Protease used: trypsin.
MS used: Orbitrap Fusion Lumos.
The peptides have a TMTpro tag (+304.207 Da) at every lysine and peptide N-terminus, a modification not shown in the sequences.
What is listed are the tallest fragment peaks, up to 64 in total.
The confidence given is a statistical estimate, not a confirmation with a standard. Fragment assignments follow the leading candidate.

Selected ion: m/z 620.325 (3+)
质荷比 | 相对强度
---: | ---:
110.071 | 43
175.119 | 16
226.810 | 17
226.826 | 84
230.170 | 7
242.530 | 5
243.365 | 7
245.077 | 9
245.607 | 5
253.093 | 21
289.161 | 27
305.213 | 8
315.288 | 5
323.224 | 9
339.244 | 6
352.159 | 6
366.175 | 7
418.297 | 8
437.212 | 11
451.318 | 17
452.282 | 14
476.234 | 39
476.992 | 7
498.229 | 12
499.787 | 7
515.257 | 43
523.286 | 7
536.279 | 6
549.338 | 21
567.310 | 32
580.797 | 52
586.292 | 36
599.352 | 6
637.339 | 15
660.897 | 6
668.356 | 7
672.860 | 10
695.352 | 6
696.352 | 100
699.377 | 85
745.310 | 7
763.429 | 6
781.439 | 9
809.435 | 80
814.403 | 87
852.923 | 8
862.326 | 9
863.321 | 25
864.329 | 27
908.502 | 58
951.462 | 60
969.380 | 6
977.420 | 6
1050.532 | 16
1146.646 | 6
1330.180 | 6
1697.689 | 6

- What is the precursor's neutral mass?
  A neutral mass of 1857.953 Da follows from (m/z − 1.00728) × 3.

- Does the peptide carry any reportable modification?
  Modifications to report: none.

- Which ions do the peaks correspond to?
  175.119: y1 +R, 289.161: y2 +N, 515.257: y4 +PE, 586.292: y5 +A, 699.377: y6 +L, 814.403: y7 +D, 951.462: y8 +H, 476.234: y8 2+, 1050.532: y9 +V, 452.282: b1 +F, 567.310: b2 +D, 696.352: b3 +E, 809.435: b4 +I, 908.502: b5 +V, 523.286: b6 2+ +H, 580.797: b7 2+ +D, 637.339: b8 2+ +L, 672.860: b9 2+ +A, 498.229: y4-NH3, 668.356: a3, 781.439: a4, 245.077: internal-DE, 253.093: internal-HD, 352.159: internal-VHD, 366.175: internal-HDL, 437.212: internal-HDLA, 110.071: imm(H), 305.213: whole tag

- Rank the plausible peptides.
  1. FDEIVHDLAPENR (prob. 99%)